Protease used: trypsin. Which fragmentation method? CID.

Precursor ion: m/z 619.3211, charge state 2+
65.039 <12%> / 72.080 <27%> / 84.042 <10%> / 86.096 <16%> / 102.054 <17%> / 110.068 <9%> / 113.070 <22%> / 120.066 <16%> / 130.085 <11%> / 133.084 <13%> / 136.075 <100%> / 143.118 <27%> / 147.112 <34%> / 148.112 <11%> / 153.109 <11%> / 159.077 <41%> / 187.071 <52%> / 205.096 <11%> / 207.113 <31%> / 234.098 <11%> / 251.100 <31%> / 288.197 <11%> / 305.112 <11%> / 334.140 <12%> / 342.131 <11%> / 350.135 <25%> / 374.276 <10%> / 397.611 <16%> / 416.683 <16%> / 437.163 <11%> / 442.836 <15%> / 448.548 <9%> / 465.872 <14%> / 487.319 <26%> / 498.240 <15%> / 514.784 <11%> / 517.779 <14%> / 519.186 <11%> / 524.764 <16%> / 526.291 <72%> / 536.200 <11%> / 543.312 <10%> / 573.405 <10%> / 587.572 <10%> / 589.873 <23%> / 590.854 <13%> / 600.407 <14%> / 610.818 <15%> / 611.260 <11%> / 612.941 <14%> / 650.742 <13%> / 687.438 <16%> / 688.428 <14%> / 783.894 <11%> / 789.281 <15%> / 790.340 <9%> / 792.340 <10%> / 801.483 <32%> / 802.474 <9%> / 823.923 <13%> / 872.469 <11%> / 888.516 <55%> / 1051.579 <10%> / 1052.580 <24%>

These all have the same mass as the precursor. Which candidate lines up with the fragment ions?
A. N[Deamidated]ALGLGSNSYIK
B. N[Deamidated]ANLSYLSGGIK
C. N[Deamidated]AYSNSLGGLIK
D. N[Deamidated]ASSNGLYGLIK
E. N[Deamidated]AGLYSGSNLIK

It's C: N[Deamidated]AYSNSLGGLIK. Ion matches (b and y): 4 for A, 4 for B, 11 for C, 4 for D and 5 for E.

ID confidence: high, 90%
Peaks accounted for: y1 (147.112), y5 (487.319), y6 (600.407), y7 (687.438), y8 (801.483), y9 (888.516), y10 (1051.579), y10++ (526.291), b2 (187.071), b3 (350.135), b4 (437.163), y1-NH3 (130.085), y10-NH3++ (517.779), b8-H2O (790.340), a2 (159.077), p-NH3++ (610.818), int YS (251.100), Imm-L/I (86.096), Imm-Y (136.075)